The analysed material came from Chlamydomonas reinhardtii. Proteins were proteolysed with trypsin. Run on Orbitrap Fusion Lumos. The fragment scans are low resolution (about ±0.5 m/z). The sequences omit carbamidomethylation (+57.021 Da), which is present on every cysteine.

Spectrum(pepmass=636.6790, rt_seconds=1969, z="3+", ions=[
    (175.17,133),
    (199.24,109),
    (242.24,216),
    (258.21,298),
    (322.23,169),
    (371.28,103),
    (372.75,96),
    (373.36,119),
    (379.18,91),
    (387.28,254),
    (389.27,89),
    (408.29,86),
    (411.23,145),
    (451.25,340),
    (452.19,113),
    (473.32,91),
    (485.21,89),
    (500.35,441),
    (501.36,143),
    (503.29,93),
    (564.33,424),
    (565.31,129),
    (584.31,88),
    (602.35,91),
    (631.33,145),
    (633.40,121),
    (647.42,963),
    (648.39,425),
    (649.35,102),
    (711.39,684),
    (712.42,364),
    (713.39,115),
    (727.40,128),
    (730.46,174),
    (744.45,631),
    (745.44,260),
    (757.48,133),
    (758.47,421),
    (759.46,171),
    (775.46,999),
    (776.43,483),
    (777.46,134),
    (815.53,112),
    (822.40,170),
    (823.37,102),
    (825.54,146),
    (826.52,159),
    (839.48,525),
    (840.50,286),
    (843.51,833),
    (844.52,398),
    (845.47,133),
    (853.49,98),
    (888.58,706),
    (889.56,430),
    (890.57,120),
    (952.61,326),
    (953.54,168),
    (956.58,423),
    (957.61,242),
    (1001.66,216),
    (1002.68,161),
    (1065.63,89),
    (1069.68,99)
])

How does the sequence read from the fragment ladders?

The precursor appears at m/z 636.6790 with charge 3+; its neutral mass is 1907.015 Da.

For the y series, read from the C-terminus and start from water plus a proton (19.018):
y1 175.17: +156.15 = R
y2 322.23: +147.06 = a mass that would fit F, or M(+15.99)
y3 451.25: +129.02 = E
y4 564.33: +113.08 = L/I
y5 711.39: +147.06 = F
y6 839.48: +128.09 = K/Q
y7 952.61: +113.13 = L/I
y8 1065.63: +113.02 = L/I
Last y ion to MH+: 842.39 = residues left unassigned

b ions in order from the N-terminus, measured from a proton (1.007):
b2 242.24: +241.23 = a gap, perhaps K/Q + L/I
b3 371.28: +129.04 = E
b? 744.45: +373.17 = residues left unassigned
b? 843.51: +99.06 = V
b? 956.58: +113.07 = L/I
b? 1069.68: +113.10 = L/I

What the steps support is <241.23>E<373.17>VLL(K/Q)FLE<147.06>R; they leave the rest open. L = Leu or Ile.

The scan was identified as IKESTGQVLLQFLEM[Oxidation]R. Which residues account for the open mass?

241.23 = IK (calculated 241.179)
373.17 = STGQ (calculated 373.160)
147.06 = M[Oxidation] (calculated 147.035)
Whole peptide: calculated 1907.019 Da, measured 1907.015.

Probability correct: 0.99
Fragment annotation: 175.17 = y1, 322.23 = y2, 451.25 = y3, 564.33 = y4, 711.39 = y5, 839.48 = y6, 952.61 = y7, 1065.63 = y8, 242.24 = b2, 371.28 = b3, 744.45 = b7, 372.75 = b7 2+, 843.51 = b8, 956.58 = b9, 1069.68 = b10, 822.40 = y6-NH3, 727.40 = b7-NH3, 452.19 = y3 M+1, 565.31 = y4 M+1, 712.42 = y5 M+1, 745.44 = b7 M+1, 823.37 = y6-NH3 M+1, 840.50 = y6 M+1, 844.52 = b8 M+1, 953.54 = y7 M+1, 957.61 = b9 M+1